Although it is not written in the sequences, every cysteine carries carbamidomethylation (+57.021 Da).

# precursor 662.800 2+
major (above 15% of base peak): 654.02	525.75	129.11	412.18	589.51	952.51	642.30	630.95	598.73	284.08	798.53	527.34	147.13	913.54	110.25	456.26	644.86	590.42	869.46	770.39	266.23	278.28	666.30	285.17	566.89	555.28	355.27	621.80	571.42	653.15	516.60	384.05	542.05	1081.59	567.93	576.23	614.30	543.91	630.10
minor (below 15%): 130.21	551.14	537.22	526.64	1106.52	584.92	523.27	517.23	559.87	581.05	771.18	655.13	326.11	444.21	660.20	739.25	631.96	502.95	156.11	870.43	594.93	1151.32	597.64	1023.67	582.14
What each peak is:
654.02	precursor-H2O²⁺
525.75	y9²⁺
129.11	y1-H2O
412.18	b3
952.51	b8-H2O
642.30	b5
284.08	y2
798.53	y7
527.34	b4
147.13	y1
913.54	y8
110.25	imm(H)
456.26	y4
869.46	b7
770.39	b6
266.23	y2-H2O
278.28	y5²⁺
555.28	y5
355.27	y3
614.30	a5
870.43	b7 13C
Top candidate: [Gln->pyro-Glu]-QYHDDQVTAHK
Estimated confidence: firm, 99%
Alternatives: none close
PTMs: cyclisation to pyroglutamate on the N-terminus
Formula: C57H81N17O20
Calculated monoisotopic mass: 1323.5844 Da
Explained intensity: 49%
Cleavages seen: 9 of 10
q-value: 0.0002
Protein: DUF305 domain-containing protein (BK022_13360, A0A1S1P4R1)
Position in protein: 128-138
Protein's organism: Methylorubrum extorquens
Precursor neutral mass: 1323.585 Da
Order not shown by the fragments: Q1-Y2

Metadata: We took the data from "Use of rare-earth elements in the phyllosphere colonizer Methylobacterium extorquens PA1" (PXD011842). Sampled organism(s): Methylorubrum extorquens PA1. Sample details: strain: PA1; material: bacterial cells. Protein cleavage by trypsin. Fragmentation was carried out by HCD, with Orbitrap Fusion as the instrument. Expect fragment mass errors of up to 0.5 m/z.